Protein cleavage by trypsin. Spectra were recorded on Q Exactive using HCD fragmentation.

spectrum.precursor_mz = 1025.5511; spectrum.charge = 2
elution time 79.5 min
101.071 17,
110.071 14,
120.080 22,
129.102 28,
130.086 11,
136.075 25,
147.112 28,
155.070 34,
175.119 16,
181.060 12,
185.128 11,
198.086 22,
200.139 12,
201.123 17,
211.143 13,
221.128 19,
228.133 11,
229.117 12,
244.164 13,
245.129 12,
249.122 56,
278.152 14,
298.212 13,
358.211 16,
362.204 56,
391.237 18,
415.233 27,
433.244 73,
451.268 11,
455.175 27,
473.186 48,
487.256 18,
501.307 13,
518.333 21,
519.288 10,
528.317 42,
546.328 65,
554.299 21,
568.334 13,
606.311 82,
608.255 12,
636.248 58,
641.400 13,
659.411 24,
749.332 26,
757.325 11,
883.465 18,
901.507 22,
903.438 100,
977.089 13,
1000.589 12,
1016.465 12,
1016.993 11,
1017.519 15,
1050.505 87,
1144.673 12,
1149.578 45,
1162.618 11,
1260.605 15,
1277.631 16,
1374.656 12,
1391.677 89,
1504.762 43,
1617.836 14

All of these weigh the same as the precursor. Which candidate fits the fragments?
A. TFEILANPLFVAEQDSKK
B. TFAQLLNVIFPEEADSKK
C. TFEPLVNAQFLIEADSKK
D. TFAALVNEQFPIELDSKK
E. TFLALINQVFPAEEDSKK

Choose E, TFLALINQVFPAEEDSKK.

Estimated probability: 99%
Ion assignments: immonium Q at 101.071; immonium F at 120.080; y1-H2O at 129.102; y1-NH3 at 130.086; y1 at 147.112; internal LA at 185.128; internal IN-CO at 200.139; a2 at 221.128; internal IN at 228.133; internal FP at 245.129; b2 at 249.122; internal LAL at 298.212; b3 at 362.204; b4-H2O at 415.233; b4 at 433.244; a5 at 518.333; b5-H2O at 528.317; b5 at 546.328; y5 at 606.311; b6-H2O at 641.400; b6 at 659.411; b8 at 901.507; y8 at 903.438; b9 at 1000.589; y9 at 1050.505; y10 at 1149.578; y11-NH3 at 1260.605; y11 at 1277.631; y12-NH3 at 1374.656; y12 at 1391.677; y13 at 1504.762; y14 at 1617.836